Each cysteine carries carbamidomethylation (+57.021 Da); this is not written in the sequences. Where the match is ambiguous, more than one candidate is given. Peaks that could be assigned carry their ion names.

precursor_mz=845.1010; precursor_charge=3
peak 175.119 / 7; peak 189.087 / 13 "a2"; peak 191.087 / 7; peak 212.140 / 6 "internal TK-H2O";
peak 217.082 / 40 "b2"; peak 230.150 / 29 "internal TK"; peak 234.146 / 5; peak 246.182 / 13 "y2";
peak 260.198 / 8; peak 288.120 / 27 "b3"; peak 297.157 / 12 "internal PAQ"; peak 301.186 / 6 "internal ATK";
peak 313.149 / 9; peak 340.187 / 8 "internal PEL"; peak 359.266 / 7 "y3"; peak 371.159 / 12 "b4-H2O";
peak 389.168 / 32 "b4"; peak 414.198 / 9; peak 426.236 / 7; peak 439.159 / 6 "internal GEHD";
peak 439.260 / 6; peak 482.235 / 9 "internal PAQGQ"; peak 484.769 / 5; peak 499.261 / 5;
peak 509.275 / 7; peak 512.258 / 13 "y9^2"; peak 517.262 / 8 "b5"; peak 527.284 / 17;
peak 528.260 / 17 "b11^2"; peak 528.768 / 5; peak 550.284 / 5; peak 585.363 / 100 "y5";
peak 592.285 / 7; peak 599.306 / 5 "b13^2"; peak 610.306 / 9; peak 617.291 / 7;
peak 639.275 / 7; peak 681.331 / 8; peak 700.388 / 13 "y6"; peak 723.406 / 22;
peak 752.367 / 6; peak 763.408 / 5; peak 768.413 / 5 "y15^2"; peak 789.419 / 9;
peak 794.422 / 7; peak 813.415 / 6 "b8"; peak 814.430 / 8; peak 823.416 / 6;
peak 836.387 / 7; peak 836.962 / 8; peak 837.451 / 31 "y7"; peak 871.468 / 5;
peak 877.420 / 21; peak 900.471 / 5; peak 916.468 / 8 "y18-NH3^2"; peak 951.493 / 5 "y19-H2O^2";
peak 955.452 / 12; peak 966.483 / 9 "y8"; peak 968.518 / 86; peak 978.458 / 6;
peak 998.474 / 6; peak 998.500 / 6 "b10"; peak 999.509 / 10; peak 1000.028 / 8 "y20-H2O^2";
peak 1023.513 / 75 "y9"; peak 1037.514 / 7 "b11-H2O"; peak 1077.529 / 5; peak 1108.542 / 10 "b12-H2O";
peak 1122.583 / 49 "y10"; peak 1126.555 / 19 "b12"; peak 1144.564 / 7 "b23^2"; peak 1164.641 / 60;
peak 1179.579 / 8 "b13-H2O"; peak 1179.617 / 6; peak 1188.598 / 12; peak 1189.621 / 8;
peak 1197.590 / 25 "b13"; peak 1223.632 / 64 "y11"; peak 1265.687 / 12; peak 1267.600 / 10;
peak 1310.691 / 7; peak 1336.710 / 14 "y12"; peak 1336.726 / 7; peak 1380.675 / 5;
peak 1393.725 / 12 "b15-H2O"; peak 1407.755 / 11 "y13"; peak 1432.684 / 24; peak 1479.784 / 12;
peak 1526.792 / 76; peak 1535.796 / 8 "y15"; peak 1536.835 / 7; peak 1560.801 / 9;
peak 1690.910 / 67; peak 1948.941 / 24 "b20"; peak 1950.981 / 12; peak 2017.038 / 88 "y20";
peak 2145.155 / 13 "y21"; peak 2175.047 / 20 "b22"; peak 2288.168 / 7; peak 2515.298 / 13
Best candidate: SEATKPAQGQGAALTVGEHDPELVK
Match probability: 0.99
Not ruled out: none close
Molecular formula: C108H177N31O39 | Error: -0.3 ppm | Taxon: Streptomyces rimosus

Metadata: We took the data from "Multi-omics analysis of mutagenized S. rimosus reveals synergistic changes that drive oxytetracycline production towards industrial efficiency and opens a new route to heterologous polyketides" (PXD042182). Biological source: Streptomyces rimosus subsp. rimosus. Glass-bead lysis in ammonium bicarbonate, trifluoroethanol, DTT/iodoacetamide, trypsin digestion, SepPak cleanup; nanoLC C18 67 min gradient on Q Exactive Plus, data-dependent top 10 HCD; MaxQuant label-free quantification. Sample details: material: cells. Protein digestion was performed with trypsin. Peaks come from MaxQuant's processed lists, in which most multiply charged fragments are given as 1+.